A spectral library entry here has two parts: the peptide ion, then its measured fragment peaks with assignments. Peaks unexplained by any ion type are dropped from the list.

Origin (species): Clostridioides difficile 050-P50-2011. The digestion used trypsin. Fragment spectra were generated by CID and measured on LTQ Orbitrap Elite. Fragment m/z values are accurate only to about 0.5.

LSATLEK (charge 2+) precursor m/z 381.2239
372.2;100 (precursor-H2O++)
561.3;93 (y5)
648.4;52 (y6)
201.1;30 (b2)
562.3;22 (y5 isotope)
173.1;17 (a2)
649.4;10 (y6 isotope)
490.3;10 (y4)
630.4;5 (y6-H2O)
254.1;4 (b3-H2O)
147.2;3 (y1)
615.4;3 (b6)
276.2;3 (y2)
389.3;2 (y3)
491.4;2 (y4 isotope)
631.4;2 (y6-H2O isotope)
Est. probability: 0.99

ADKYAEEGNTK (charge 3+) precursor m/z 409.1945
520.4;100 (y9++)
578.0;70 (y10++)
548.3;60 (y5)
419.2;41 (y4)
339.6;39 (b6++ or y6++)
511.5;34 (y9-H2O++)
569.0;30 (y10-H2O++)
678.4;14 (b6)
187.1;10 (b2)
420.3;10 (y4 isotope)
274.9;9 (y5++)
677.4;6 (y6)
248.1;5 (y2)
159.1;5 (a2)
456.4;5 (y8++)
530.3;4 (y5-H2O)
478.4;4 (b4)
136.1;3 (imm Y)
362.3;3 (y3)
129.2;2 (y1-H2O)
Est. probability: 0.99

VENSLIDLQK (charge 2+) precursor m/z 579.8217
930.6;100 (y8)
616.4;99 (y5)
570.7;97 (precursor-H2O++)
503.3;68 (y4)
931.6;46 (y8 isotope)
543.4;42 (b5)
816.5;28 (y7)
729.5;26 (y6)
617.4;25 (y5 isotope)
229.1;24 (b2)
656.3;20 (b6)
201.1;15 (a2)
639.5;12 (b6-NH3)
544.4;11 (b5 isotope)
343.1;11 (b3)
504.3;11 (y4 isotope)
730.6;10 (y6 isotope)
530.4;10 (y9++)
817.6;9 (y7 isotope)
388.3;8 (y3)
465.7;8 (y8++)
638.5;8 (b6-H2O)
1012.6;7 (b9)
430.3;7 (b4)
402.2;7 (a4)
456.8;6 (y8-H2O++)
884.5;6 (b8)
771.4;5 (b7)
Est. probability: 0.99

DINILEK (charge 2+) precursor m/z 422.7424
616.4;100 (y5)
201.1;44 (a2)
617.4;26 (y5 isotope)
229.1;23 (b2)
413.5;16 (precursor-H2O++)
389.3;8 (y3)
502.3;8 (y4)
456.3;6 (b4)
343.2;5 (b3)
276.1;5 (y2)
698.4;4 (b6)
569.3;4 (b5)
147.0;3 (y1)
457.4;2 (b4 isotope)
390.3;2 (y3 isotope)
503.4;2 (y4 isotope)
699.5;1 (b6 isotope)
Est. probability: 0.98